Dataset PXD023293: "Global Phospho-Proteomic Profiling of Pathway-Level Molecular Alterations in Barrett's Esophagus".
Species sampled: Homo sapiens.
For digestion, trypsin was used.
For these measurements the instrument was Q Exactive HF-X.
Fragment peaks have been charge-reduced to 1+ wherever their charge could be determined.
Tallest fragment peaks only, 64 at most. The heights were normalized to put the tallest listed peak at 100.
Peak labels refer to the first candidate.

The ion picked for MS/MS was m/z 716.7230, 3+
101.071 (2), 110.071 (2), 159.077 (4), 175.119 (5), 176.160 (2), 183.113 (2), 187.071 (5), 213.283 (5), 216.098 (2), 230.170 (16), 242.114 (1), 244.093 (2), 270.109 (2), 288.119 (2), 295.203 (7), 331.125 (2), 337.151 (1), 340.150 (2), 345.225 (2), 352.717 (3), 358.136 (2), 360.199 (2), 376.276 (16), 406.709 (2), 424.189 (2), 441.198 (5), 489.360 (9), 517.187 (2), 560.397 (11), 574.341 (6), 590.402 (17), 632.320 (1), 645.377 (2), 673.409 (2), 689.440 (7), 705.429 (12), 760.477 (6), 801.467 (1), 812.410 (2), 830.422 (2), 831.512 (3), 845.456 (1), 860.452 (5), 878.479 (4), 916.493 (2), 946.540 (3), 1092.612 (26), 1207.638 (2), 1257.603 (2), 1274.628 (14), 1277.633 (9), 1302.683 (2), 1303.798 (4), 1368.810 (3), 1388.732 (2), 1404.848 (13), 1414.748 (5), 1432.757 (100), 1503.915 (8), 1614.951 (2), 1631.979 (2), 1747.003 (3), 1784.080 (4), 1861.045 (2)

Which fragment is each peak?
376.276 y1
489.360 y2
560.397 y3
689.440 y4
345.225 y4++
760.477 y5
831.512 y6
946.540 y7
1303.798 y8
1404.848 y9
1503.915 y10
1631.979 y11
1747.003 y12
1861.045 y13
187.071 b2
288.119 b3
517.187 b5
1614.951 y11-NH3
270.109 b3-H2O
159.077 a2
331.125 internal TND
358.136 internal NDQ
574.341 internal TK(tmt)D
645.377 internal TK(tmt)DA
673.409 internal VTK(tmt)D
101.071 imm Q
230.170 whole tag

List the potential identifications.
#1 DATNDQVTK(tmt)DAAEAIK(tmt) 99%

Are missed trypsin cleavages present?
1; cleavage was missed after K9.

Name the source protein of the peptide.
Isocitrate dehydrogenase [NADP] cytoplasmic (IDH1, O75874), residues 50 to 65.

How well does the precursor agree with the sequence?
We calculate m/z 716.7231, so the error is -0.2 ppm.